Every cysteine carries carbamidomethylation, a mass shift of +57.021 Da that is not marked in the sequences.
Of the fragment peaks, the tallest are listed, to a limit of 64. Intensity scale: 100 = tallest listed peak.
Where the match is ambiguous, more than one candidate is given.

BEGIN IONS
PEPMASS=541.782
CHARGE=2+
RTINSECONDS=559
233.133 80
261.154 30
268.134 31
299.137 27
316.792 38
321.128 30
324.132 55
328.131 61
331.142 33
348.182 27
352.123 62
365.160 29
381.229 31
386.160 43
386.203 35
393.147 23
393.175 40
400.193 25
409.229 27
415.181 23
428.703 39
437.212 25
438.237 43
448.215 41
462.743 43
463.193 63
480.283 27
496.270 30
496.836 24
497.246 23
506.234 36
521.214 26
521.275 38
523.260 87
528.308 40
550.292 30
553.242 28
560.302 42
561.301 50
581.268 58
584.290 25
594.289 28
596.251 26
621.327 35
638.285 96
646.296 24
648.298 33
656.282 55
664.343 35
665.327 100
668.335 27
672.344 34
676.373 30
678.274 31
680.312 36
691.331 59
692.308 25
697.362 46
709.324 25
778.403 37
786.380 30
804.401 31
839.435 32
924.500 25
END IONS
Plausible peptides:
#1 GTNLHDALNK, 99%
Share of listed intensity explained: 22%
Bond coverage: 6 of 9
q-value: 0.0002
Observed mass: 1081.549 Da
Peak annotations: y2 261.154, y5 560.302, y6 697.362, y8 924.500, y8^2 462.743, b4 386.203, b5 523.260, b6 638.285, b7 709.324, b5-17 506.234, b7-17 692.308, b8-18 804.401, int LHDA 437.212

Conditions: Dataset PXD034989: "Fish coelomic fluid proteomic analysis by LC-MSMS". The enzyme used for digestion was trypsin. MS/MS acquired on timsTOF Pro.